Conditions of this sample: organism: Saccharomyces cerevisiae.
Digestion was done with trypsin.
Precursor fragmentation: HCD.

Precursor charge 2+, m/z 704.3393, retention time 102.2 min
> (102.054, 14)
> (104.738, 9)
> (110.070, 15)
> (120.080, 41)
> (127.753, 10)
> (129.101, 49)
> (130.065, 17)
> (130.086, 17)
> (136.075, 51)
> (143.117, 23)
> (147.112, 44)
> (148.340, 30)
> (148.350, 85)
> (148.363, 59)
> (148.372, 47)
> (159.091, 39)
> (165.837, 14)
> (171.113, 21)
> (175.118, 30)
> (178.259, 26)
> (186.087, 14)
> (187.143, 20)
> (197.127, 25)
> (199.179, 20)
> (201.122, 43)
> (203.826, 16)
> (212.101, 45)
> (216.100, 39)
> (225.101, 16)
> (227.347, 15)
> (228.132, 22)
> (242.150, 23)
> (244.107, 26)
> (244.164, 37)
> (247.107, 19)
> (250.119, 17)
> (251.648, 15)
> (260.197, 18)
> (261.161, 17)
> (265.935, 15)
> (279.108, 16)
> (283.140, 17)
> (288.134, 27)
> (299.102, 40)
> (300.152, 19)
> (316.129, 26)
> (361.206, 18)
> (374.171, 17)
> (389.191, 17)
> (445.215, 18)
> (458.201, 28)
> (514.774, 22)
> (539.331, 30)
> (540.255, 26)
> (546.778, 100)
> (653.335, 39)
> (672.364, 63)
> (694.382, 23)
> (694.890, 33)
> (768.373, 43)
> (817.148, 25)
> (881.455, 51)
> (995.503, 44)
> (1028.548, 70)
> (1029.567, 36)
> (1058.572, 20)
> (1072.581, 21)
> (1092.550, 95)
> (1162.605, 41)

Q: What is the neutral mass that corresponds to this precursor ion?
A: Evaluating 2 × (m/z − 1.00728) gives 1406.664 Da.

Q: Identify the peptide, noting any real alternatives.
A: WEPNLDLFM[+15.9949]AR, 0.99

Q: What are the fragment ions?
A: 102.054 is imm E | 120.080 is imm F | 159.091 is imm W | 175.118 is y1 | 288.134 is a2 | 316.129 is b2 | 540.255 is y4 | 546.778 is y9(2+) | 653.335 is y5 | 768.373 is y6 | 881.455 is y7 | 995.503 is y8 | 1028.548 is y9-64 | 1092.550 is y9